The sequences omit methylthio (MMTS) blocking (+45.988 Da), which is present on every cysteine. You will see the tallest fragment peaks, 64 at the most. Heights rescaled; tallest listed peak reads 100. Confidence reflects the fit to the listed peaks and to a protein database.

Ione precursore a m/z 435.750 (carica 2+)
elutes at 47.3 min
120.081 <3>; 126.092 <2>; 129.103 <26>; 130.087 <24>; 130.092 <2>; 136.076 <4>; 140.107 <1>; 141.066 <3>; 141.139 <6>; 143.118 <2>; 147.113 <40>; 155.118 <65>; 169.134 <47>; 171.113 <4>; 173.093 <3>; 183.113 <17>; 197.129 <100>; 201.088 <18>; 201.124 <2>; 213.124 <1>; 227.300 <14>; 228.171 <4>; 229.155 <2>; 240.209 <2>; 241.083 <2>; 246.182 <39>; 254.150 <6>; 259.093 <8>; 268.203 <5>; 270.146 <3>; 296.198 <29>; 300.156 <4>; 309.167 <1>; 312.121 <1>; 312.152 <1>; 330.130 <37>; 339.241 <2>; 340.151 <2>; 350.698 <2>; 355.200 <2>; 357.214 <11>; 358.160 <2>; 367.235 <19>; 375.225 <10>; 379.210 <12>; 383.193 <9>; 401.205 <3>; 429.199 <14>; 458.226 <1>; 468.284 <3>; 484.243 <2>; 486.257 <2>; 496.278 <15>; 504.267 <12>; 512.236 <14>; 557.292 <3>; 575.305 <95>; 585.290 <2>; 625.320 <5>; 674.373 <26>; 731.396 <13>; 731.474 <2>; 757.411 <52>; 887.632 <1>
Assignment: (+26)-LGVAEEVK
Conf.: very likely, 85%
Modified residues: an acetaldehyde adduct on the N-terminus; Intensity explained: 73%; Order not fixed by the main ion series: none
Identified fragments: 197.129 b2, 575.305 y5, 169.134 a2, 147.113 y1, 246.182 y2, 330.130 internal AEE, 296.198 b3, 674.373 y6, 129.103 y1-18, 130.087 y1-17, 367.235 b4, 201.088 internal AE, 496.278 b5, 429.199 internal VAEE, 731.396 y7, 504.267 y4, 357.214 y3-18, 375.225 y3, 259.093 internal EE, 268.203 a3, 625.320 b6, 171.113 internal VA, 228.171 y2-18, 300.156 internal VAE, 557.292 y5-18, 468.284 a5, 173.093 internal AE-28, 486.257 y4-18, 143.118 internal VA-28, 340.151 internal EEV-18, 339.241 a4, 358.160 internal EEV, 229.155 y2-17, 241.083 internal EE-18, 312.121 internal AEE-18, 140.107 b1

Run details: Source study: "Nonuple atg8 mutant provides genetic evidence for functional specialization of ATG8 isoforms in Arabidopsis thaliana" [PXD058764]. The sample was sourced from Arabidopsis thaliana. Conditions of this sample: strain: Col-0; material: seedlings, 7-day-old; extract: streptavidin pull-down of biotinylated proteins, on-bead trypsin digest. Peptides were produced with trypsin as the protease. The instrument was Orbitrap Exploris 480, and the fragmentation method was HCD.